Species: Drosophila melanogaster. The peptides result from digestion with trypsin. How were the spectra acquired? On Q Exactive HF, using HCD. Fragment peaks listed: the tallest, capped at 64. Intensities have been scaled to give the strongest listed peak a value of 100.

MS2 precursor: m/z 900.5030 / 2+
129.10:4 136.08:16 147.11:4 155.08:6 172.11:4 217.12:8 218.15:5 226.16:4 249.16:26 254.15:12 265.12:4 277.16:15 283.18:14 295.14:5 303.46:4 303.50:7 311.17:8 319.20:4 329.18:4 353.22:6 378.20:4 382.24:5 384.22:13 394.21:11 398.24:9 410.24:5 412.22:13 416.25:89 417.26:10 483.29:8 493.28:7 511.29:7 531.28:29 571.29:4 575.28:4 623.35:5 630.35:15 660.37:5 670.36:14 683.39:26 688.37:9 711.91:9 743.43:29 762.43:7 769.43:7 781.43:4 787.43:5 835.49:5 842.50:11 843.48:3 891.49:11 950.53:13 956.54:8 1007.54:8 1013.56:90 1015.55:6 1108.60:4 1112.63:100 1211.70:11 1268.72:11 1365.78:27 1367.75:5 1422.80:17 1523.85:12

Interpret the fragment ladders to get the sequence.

The precursor appears at m/z 900.5030 with charge 2+; its neutral mass is 1798.991 Da.

y ions read from the C-terminal end; the starting point is water plus a proton (19.018):
y1 147.11: +128.09 = K
y2 218.15: +71.04 = A
y3 319.20: +101.05 = T
y4 416.25: +97.05 = P
y5 531.28: +115.03 = D
y6 630.35: +99.07 = V
y7 743.43: +113.08 = L/I
y8 842.50: +99.07 = V
y9 956.54: +114.04 = N
y10 1013.56: +57.02 = G
y11 1112.63: +99.07 = V
y12 1211.70: +99.07 = V
y13 1268.72: +57.02 = G
y14 1365.78: +97.06 = P
y15 1422.80: +57.02 = G
y16 1523.85: +101.05 = T
Interval from the last y ion to the full peptide (MH+): 276.15 = maybe L/I + Y; order not shown

b series, N-terminal end first, starting from the mass of a proton (1.007):
b2 277.16: +276.15 = maybe L/I + Y; order not shown
b3 378.20: +101.04 = T
b ion 688.37: +310.17 = a stretch that the mass alone does not identify
b ion 787.43: +99.06 = V

So far the sequence reads {276.15}TGPGVVGNVLVDPTAK, with masses in place of the unread parts. Leu and Ile weigh the same, so both are written L.

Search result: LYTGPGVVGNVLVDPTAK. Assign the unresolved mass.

276.15 = LY (calculated 276.147)
Calculated mass 1798.983 Da; observed 1798.991 Da.

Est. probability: 99%
Explained peaks: [(129.10, "y1-H2O"), (136.08, "imm(Y)"), (147.11, "y1"), (155.08, "internal GP"), (218.15, "y2"), (249.16, "a2"), (254.15, "internal PGV"), (265.12, "internal YT"), (277.16, "b2"), (311.17, "internal GPGV"), (319.20, "y3"), (353.22, "internal PGVV"), (378.20, "b3"), (384.22, "internal GNVL"), (398.24, "y4-H2O"), (410.24, "internal PGVVG"), (416.25, "y4"), (531.28, "y5"), (571.29, "b6-H2O"), (630.35, "y6"), (660.37, "a7"), (670.36, "b7-H2O"), (683.39, "y14++"), (688.37, "b7"), (711.91, "y15++"), (743.43, "y7"), (762.43, "y16++"), (769.43, "b8-H2O"), (787.43, "b8"), (842.50, "y8"), (891.49, "p-H2O++"), (956.54, "y9"), (1013.56, "y10"), (1112.63, "y11"), (1211.70, "y12"), (1268.72, "y13"), (1365.78, "y14"), (1422.80, "y15"), (1523.85, "y16")]